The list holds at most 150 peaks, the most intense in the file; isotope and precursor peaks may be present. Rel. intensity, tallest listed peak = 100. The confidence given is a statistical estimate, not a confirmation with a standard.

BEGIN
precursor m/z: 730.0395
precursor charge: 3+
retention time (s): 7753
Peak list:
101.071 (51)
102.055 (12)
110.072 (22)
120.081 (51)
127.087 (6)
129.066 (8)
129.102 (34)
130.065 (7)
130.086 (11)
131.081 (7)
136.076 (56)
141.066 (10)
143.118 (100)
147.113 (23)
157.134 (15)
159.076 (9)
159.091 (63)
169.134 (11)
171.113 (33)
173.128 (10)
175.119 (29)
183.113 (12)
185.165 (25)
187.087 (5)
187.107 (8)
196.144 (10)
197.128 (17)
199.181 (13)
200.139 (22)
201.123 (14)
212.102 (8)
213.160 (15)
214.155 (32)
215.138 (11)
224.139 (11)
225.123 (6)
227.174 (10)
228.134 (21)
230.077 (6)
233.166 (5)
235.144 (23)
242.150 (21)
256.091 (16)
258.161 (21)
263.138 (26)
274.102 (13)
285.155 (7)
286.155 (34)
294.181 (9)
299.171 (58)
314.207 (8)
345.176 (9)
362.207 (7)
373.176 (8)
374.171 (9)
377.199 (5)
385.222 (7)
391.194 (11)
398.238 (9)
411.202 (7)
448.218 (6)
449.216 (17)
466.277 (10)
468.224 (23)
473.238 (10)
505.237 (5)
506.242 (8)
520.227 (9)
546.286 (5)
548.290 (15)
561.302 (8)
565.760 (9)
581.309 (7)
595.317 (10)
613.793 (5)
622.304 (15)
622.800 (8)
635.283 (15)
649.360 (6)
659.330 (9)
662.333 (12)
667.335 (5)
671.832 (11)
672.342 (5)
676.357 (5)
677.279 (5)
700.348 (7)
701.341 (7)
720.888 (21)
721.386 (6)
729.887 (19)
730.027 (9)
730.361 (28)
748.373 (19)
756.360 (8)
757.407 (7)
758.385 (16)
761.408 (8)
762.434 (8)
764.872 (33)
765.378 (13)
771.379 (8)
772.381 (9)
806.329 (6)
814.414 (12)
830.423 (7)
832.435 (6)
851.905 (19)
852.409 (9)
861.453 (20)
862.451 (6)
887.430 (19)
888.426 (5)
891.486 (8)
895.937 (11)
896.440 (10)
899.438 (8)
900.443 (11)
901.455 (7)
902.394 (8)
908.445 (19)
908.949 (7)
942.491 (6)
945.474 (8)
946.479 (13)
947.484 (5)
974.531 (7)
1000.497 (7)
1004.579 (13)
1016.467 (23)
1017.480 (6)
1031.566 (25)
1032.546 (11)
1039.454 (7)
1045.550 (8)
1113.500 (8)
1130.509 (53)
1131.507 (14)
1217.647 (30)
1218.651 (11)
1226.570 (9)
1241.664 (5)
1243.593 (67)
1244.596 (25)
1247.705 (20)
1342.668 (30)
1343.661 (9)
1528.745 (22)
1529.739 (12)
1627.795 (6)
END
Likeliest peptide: GIQVYVWVLNEEYEYKR (prob. 0.99)
Modifications: none
Formula: C103H150N24O29
Theoretical neutral mass: 2187.1001 Da
Mass error: -1.5 ppm
Protein match: Lysophospholipase D GDPD1 (Gdpd1, Q9CRY7)
Position in protein: 272-288
Explained peaks:
- a2, 143.118
- y9, 1243.593
- imm W, 159.091
- b3, 299.171
- imm Y, 136.076
- y8, 1130.509
- imm Q, 101.071
- b2, 171.113
- y11++, 764.872
- y10, 1342.668
- y1, 175.119
- y9 iso1, 1244.596
- y7, 1016.467
- y11, 1528.745
- y6, 887.430
- internal YVW, 449.216
- y5, 758.385
- internal VYVW, 548.290
- y9++, 622.304
- y8 iso1, 1131.507
- y11++ iso1, 765.378
- y12++, 814.414
- imm E, 102.055
- y11 iso1, 1529.739
- y10++, 671.832
- y13++, 895.937
- y13++ iso1, 896.440
- y4, 595.317
- y3, 466.277
- y9-NH3, 1226.570
- y10 iso1, 1343.661
- b4, 398.238
- y8++, 565.760
- y8-NH3, 1113.500
- y9++ iso1, 622.800
- b5, 561.302
- y11-NH3++, 756.360
- y14++, 945.474
- y15-H2O++, 1000.497
- internal VYV, 362.207
- internal VWV, 385.222
- y12, 1627.795
- y9-NH3++, 613.793
- y6 iso1, 888.426

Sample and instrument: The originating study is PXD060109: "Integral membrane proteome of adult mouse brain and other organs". Sampled organism(s): Mus musculus. The sample: genotype: wild type; material: lung; extract: integral membrane fraction (carbonate-extracted); time: adult. The digestion used trypsin.